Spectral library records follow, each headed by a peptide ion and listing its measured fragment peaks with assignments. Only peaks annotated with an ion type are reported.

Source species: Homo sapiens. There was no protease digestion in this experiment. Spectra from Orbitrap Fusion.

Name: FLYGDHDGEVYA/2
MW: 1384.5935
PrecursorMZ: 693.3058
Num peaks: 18
110.071 2 imm H
120.080 7 imm F
136.075 25 imm Y
233.165 7 a2
253.093 3 DH internal
253.118 12 y2
261.160 2 b2
439.160 2 HDGE internal
567.250 3 b10++
905.384 2 b8
962.391 3 y9
1006.424 3 a9
1034.422 18 b9
1125.453 9 y10
1133.487 47 b10
1268.563 6 a11
1296.555 21 b11
1385.599 100 prec
P(correct): 0.99

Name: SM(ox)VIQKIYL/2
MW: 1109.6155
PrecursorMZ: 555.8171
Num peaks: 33
84.044 3 imm Q-NH3
84.081 5 imm K-NH3
86.097 25 imm L/I
101.072 3 imm Q
132.103 7 y1
136.076 22 imm Y
171.077 5 b2-CH4SO
235.076 21 b2
242.151 4 IQ internal
257.162 4 QK internal
295.167 18 y2
306.149 2 a3
334.145 12 b3
341.221 3 VIQ internal
370.247 5 IQK internal
408.739 4 b7++
419.236 2 a4
447.229 2 b4
469.316 2 VIQK internal
483.331 3 IQKI internal
536.349 2 y4
546.815 3 prec-H2O++
575.291 3 b5
664.406 6 y5
703.386 4 b6
752.470 3 b7-CH4SO
777.490 9 y6
788.475 5 a7
816.470 41 b7
876.562 10 y7
951.536 5 a8
979.530 30 b8
1110.629 100 prec
P(correct): 0.99

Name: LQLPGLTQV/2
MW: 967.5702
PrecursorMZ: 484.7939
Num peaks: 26
86.096 100 imm L/I
101.071 14 imm Q
118.086 20 y1
155.081 17 PG internal
183.149 7 LP-CO internal
211.144 5 LP internal
225.123 7 b2-NH3
228.135 15 y2-H2O
229.118 15 y2-NH3
242.150 43 b2
246.145 12 y2
268.166 15 LPG internal
330.166 5 y3-NH3
347.193 22 y3
355.234 33 b3
369.214 15 PGLT internal
381.250 5 LPGL internal
509.310 17 b5
594.400 4 a6
614.352 55 y6
622.394 53 b6
705.426 22 b7-H2O
723.442 18 b7
727.437 11 y7
833.489 17 b8-H2O
851.500 16 b8
P(correct): 0.99

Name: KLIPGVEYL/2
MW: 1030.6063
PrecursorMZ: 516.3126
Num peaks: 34
84.043 2 imm E-H2O
84.081 23 imm K-NH3
86.096 33 imm L/I
101.107 2 a1
102.055 4 imm E
132.102 21 y1
136.076 48 imm Y
155.081 12 PG internal
199.181 7 LI-CO internal
201.123 3 VE-CO internal
224.176 3 b2-H2O
227.175 3 LI internal
229.118 2 VE internal
242.187 3 b2
254.150 12 PGV internal
286.140 2 GVE internal
295.165 18 y2
327.276 4 a3
337.260 11 b3-H2O
338.244 3 b3-NH3
355.270 57 b3
383.192 22 PGVE internal
424.208 3 y3
509.344 4 b5
546.256 8 PGVEY internal
608.414 16 b6
659.340 2 y6-H2O
677.351 100 y6
709.461 3 a7
719.446 2 b7-H2O
737.456 57 b7
790.436 2 y7
872.521 2 a8
900.518 53 b8
P(correct): 0.99

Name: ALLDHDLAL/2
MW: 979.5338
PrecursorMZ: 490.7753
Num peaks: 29
86.096 41 imm L/I
110.071 7 imm H
132.102 28 y1
157.134 20 a2
185.129 9 b2
203.139 10 y2
225.099 1 DH-CO internal
253.094 11 DH internal
366.178 5 LDH internal
368.121 9 DHD internal
389.709 1 b7++
437.215 2 HDLA internal
455.254 1 y8++
481.205 15 LDHD internal
522.305 1 a5
550.299 2 b5
568.309 1 y5
647.315 3 b6-H2O
665.326 26 b6
683.337 4 y6
750.414 9 a7
760.398 1 b7-H2O
778.410 33 b7
796.420 20 y7
821.453 8 a8
831.435 2 b8-H2O
849.447 70 b8
909.502 1 y8
980.542 100 prec
P(correct): 0.99